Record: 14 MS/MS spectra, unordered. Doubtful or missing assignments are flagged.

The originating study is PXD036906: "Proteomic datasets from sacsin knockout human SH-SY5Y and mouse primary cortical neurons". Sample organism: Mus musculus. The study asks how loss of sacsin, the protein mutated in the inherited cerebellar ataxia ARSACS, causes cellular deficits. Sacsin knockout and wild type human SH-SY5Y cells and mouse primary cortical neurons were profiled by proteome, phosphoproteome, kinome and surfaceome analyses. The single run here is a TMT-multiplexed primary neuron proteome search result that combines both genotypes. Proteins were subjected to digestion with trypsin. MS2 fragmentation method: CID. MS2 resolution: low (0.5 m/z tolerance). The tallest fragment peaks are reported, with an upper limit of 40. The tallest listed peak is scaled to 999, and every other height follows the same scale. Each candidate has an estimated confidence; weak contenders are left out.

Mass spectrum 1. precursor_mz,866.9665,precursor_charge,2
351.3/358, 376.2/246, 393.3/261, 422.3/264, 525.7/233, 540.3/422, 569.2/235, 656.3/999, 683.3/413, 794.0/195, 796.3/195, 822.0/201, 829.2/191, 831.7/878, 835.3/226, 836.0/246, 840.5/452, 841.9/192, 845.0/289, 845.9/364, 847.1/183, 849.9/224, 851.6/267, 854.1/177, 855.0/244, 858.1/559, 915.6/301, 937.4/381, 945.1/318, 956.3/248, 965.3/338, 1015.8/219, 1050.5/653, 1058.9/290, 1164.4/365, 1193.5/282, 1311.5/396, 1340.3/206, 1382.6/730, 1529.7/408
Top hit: none found

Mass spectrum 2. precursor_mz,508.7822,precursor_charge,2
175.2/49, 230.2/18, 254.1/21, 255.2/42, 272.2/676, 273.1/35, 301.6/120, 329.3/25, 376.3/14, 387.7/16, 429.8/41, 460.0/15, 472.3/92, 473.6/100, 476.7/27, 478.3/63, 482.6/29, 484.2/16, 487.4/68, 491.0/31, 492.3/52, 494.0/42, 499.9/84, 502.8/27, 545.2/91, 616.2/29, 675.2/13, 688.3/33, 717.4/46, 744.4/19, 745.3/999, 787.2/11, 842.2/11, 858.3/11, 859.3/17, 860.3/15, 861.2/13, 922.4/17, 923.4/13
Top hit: (tmt)-VSEAEPR, 0.85
Bond coverage: 6 of 6
Matched peaks: {"175.2": "y1", "254.1": "y2-H2O", "255.2": "y2-NH3", "272.2": "y2", "301.6": "y5(2+)", "329.3": "b1", "472.3": "y4", "499.9": "p-H2O(2+)", "545.2": "b3", "616.2": "b4", "688.3": "y6", "717.4": "a5", "745.3": "b5"}

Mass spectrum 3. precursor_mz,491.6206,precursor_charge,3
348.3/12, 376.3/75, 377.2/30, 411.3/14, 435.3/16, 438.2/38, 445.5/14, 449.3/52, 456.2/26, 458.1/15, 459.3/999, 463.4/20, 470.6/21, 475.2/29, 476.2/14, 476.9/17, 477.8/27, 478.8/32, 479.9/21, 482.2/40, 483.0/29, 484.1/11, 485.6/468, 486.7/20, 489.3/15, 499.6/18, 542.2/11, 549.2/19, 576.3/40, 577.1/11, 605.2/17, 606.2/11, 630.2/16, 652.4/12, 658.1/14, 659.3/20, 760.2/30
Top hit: unassigned

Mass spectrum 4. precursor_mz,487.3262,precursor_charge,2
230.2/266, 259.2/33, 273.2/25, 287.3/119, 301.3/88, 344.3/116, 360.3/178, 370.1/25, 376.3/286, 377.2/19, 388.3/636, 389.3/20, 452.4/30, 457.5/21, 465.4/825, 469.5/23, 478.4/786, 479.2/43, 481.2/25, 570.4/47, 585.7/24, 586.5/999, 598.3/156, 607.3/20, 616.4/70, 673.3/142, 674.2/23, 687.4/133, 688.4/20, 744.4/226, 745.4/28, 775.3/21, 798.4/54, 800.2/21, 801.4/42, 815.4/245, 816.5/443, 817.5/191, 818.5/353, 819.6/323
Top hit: unidentified

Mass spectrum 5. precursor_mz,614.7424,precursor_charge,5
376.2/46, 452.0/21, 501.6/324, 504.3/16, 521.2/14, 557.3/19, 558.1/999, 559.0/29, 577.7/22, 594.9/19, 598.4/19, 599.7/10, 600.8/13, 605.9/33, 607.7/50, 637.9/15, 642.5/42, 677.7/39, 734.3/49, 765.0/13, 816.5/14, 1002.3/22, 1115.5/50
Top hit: no reliable match

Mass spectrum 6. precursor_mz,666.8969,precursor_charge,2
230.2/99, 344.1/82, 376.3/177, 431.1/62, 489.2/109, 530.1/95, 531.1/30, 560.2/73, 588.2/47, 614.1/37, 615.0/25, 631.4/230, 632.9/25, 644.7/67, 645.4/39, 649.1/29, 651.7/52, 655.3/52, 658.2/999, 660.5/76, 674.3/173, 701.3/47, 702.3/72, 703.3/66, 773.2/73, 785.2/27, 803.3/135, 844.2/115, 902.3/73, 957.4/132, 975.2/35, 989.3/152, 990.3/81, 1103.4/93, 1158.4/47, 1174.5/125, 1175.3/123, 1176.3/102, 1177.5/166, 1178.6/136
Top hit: (tmt)-NSVENALK(tmt), 0.95
Bond coverage: 7 of 7
Matched peaks: {"344.1": "b1", "376.3": "y1", "431.1": "b2", "489.2": "y2", "530.1": "b3", "531.1": "b3 isotope", "560.2": "y3", "658.2": "p-H2O(2+)", "674.3": "y4", "773.2": "b5", "785.2": "y5-H2O", "803.3": "y5", "844.2": "b6", "902.3": "y6", "957.4": "b7", "989.3": "y7", "990.3": "y7 isotope"}

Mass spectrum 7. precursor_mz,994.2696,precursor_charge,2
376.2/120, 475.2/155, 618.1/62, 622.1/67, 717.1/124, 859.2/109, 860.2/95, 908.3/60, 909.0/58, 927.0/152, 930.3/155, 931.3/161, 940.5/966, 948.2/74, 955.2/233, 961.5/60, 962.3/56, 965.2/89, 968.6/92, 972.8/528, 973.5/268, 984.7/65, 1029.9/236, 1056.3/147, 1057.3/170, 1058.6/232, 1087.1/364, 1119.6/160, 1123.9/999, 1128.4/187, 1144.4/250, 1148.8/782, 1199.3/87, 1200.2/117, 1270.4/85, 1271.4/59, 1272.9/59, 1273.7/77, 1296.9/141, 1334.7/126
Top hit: unknown

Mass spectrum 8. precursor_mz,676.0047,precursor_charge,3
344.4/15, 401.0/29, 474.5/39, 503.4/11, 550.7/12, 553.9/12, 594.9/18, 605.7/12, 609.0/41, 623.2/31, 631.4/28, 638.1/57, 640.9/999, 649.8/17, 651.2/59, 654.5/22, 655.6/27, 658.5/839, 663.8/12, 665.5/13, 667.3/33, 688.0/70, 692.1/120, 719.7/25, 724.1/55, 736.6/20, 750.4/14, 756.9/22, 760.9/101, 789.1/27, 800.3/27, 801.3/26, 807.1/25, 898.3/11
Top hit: unassigned

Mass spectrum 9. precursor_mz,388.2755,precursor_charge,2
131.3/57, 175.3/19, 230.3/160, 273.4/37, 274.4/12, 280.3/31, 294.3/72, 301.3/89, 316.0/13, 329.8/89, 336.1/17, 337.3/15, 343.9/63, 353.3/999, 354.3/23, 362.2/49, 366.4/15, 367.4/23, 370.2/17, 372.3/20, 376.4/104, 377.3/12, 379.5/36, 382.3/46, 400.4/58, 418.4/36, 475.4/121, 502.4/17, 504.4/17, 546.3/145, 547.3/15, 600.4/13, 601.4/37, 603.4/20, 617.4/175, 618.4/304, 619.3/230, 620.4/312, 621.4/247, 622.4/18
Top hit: not identified

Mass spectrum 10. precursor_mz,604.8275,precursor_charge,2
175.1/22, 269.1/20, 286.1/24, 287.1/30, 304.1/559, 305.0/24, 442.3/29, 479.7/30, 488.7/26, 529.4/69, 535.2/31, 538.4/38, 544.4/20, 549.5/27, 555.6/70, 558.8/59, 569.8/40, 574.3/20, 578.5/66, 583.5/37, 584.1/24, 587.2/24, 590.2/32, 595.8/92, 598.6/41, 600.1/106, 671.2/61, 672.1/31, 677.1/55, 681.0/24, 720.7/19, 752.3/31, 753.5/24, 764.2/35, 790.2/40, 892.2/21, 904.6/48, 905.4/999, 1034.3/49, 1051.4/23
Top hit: (tmt)-SFAAALDER, 0.65
Matched peaks: {"175.1": "y1", "286.1": "y2-H2O", "304.1": "y2", "535.2": "b3", "595.8": "p-H2O(2+)", "677.1": "b5", "790.2": "b6", "892.2": "y8", "905.4": "b7", "1034.3": "b8"}

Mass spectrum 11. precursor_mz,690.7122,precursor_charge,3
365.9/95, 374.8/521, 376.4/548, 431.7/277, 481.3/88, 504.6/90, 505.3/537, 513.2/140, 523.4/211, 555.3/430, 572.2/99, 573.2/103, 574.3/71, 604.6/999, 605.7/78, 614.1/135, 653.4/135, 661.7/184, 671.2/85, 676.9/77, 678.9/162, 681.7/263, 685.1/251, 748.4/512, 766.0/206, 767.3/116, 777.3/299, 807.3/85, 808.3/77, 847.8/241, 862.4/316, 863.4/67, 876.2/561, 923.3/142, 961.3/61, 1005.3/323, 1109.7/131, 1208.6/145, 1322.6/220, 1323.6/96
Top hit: (tmt)-NYPATFWVNPQFK(tmt), 0.95
Bond coverage: 6 of 12
Matched peaks: {"374.8": "y4(2+)", "376.4": "y1", "431.7": "y5(2+)", "481.3": "y6(2+)", "505.3": "y2-H2O", "523.4": "y2", "555.3": "b7(2+)", "604.6": "b8(2+) or b3", "661.7": "b9(2+)", "685.1": "p-H2O(3+)", "748.4": "y4", "847.8": "b12(2+)", "862.4": "y5", "863.4": "y5 isotope", "923.3": "b6", "961.3": "y6", "1109.7": "b7", "1208.6": "b8", "1322.6": "b9", "1323.6": "b9 isotope"}

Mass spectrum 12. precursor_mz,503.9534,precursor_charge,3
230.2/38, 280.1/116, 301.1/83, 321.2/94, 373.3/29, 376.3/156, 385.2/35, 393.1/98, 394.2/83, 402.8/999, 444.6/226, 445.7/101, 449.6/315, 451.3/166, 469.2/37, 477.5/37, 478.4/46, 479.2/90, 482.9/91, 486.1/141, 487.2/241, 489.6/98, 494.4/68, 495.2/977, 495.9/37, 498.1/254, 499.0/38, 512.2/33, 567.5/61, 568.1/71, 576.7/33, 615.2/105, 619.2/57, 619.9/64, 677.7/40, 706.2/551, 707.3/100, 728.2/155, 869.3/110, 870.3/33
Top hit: unidentified

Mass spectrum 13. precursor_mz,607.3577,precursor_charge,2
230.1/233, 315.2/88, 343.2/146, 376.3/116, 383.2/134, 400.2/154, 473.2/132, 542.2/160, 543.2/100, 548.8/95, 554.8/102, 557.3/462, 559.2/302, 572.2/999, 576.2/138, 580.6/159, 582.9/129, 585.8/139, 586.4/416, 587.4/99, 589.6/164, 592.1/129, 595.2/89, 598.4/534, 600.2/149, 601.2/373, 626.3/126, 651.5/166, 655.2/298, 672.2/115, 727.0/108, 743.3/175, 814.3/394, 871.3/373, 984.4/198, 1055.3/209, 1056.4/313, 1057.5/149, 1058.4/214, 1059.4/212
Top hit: (tmt)-ISEIAAPGAR, 0.70
Matched peaks: {"315.2": "a1", "343.2": "b1", "400.2": "y4", "542.2": "y6", "559.2": "b3", "598.4": "p-H2O(2+)", "655.2": "y7", "672.2": "b4", "743.3": "b5", "814.3": "b6", "871.3": "y9"}

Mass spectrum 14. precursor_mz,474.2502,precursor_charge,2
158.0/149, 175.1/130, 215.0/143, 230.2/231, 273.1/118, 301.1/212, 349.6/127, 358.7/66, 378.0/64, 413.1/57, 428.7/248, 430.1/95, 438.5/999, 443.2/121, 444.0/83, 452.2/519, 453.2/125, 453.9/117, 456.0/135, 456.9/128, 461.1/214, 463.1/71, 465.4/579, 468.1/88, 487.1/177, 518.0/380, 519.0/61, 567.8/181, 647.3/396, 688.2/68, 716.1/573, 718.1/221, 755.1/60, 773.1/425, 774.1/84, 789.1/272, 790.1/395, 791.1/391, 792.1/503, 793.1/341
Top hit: (tmt)-AC(cam)GPTGR, 0.80
Matched peaks: {"158.0": "y1-NH3", "175.1": "y1", "215.0": "y2-NH3", "273.1": "a1", "301.1": "b1", "413.1": "y4-NH3", "430.1": "y4", "443.2": "b2-H2O", "461.1": "b2", "465.4": "p-H2O(2+)", "487.1": "y5", "518.0": "b3", "519.0": "b3 isotope", "647.3": "y6", "688.2": "a5", "716.1": "b5", "755.1": "b6-H2O", "773.1": "b6", "774.1": "b6 isotope"}